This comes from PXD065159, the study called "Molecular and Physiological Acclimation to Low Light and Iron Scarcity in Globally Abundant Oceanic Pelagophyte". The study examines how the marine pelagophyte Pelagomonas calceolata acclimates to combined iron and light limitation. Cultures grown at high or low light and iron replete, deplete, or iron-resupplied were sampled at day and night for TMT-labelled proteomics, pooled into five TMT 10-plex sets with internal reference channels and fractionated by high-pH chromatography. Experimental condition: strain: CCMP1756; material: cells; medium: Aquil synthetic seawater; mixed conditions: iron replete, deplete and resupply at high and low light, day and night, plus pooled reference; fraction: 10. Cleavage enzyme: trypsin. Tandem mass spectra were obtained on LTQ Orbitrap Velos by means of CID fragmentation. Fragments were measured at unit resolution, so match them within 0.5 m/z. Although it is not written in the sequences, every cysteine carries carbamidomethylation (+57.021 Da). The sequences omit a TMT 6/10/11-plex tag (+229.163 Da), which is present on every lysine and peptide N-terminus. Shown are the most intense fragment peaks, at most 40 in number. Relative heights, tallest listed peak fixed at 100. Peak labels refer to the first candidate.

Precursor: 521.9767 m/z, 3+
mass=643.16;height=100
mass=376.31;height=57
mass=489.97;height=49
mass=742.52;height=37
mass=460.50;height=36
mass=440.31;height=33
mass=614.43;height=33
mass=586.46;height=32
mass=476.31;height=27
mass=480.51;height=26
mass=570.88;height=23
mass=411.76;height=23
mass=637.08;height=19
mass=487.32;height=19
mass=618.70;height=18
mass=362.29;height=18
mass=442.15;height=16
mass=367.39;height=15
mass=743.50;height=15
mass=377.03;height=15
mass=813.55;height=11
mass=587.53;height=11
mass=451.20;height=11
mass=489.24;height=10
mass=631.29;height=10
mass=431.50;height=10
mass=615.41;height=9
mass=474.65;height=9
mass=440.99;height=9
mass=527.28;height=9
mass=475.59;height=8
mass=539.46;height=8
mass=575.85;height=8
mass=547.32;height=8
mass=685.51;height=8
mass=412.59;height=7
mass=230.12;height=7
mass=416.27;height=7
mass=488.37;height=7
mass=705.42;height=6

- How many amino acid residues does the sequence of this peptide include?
  It has 13 residues.

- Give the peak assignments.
  416.27 is y3, 487.32 is y4, 586.46 is y5, 685.51 is y6, 742.52 is y7, 813.55 is y8, 618.70 is y12^2+, 614.43 is b4, 376.31 is b5^2+, 411.76 is b6^2+, 440.31 is b7^2+, 489.97 is b8^2+, 539.46 is b9^2+, 631.29 is b11^2+, 431.50 is b7-H2O^2+, 488.37 is y4 isotope, 587.53 is y5 isotope, 615.41 is b4 isotope, 743.50 is y7 isotope

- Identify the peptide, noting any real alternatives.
  VIGDHAGVVALQR
Reliability: 99%
Other candidates: -